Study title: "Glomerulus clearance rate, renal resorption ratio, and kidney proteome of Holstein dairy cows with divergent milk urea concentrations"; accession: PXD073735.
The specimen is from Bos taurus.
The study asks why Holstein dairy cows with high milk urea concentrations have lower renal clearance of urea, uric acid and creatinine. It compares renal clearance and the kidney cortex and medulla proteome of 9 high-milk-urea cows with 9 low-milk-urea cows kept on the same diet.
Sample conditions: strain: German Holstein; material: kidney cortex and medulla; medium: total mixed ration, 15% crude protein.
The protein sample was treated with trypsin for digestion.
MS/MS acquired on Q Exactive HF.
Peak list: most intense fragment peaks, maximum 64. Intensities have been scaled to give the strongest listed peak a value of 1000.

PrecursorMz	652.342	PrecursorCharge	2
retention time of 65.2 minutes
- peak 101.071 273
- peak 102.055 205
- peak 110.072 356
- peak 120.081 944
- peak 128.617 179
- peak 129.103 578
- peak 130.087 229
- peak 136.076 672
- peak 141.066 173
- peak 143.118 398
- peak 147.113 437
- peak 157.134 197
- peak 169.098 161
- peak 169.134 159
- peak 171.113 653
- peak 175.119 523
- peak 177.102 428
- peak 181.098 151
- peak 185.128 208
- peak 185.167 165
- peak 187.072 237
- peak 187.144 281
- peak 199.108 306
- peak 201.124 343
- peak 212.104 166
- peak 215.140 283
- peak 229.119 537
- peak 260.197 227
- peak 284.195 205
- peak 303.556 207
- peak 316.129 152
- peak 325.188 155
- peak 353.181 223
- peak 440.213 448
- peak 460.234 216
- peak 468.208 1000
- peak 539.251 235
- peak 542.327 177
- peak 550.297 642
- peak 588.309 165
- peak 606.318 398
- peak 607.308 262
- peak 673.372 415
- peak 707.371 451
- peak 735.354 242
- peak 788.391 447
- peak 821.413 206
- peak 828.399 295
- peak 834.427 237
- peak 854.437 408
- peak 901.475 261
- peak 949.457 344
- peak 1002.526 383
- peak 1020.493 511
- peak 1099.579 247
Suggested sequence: VAIADVQFGPMR (confidence 90%)
Calculated monoisotopic mass: 1302.6754 Da
Intensity explained: 28%
Backbone bonds with an ion: 9 of 11
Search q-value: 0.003
Organism: Bos taurus
Order taken from the database: V1-A2, P10-M11
Assignments:
- peak 101.071 273 immonium Q
- peak 102.055 205 ?
- peak 110.072 356 ?
- peak 120.081 944 immonium F
- peak 128.617 179 ?
- peak 129.103 578 ?
- peak 130.087 229 ?
- peak 136.076 672 ?
- peak 141.066 173 ?
- peak 143.118 398 a2
- peak 147.113 437 ?
- peak 157.134 197 ?
- peak 169.098 161 ?
- peak 169.134 159 ?
- peak 171.113 653 b2
- peak 175.119 523 y1
- peak 177.102 428 ?
- peak 181.098 151 ?
- peak 185.128 208 ?
- peak 185.167 165 ?
- peak 187.072 237 ?
- peak 187.144 281 ?
- peak 199.108 306 ?
- peak 201.124 343 ?
- peak 212.104 166 ?
- peak 215.140 283 ?
- peak 229.119 537 ?
- peak 260.197 227 ?
- peak 284.195 205 b3
- peak 303.556 207 ?
- peak 316.129 152 ?
- peak 325.188 155 ?
- peak 353.181 223 ?
- peak 440.213 448 ?
- peak 460.234 216 y4
- peak 468.208 1000 ?
- peak 539.251 235 ?
- peak 542.327 177 ?
- peak 550.297 642 ?
- peak 588.309 165 ?
- peak 606.318 398 ?
- peak 607.308 262 y5
- peak 673.372 415 ?
- peak 707.371 451 ?
- peak 735.354 242 y6
- peak 788.391 447 ?
- peak 821.413 206 ?
- peak 828.399 295 ?
- peak 834.427 237 y7
- peak 854.437 408 ?
- peak 901.475 261 b9
- peak 949.457 344 y8
- peak 1002.526 383 ?
- peak 1020.493 511 y9
- peak 1099.579 247 ?
Likely interfering peptide: GFPTIDMGPQLK, charge 2, m/z 652.34; its peaks: 147.11: y1 | 260.20: y2 | 542.33: y5 | 673.37: y6 | 1002.53: y9 | 1099.58: y10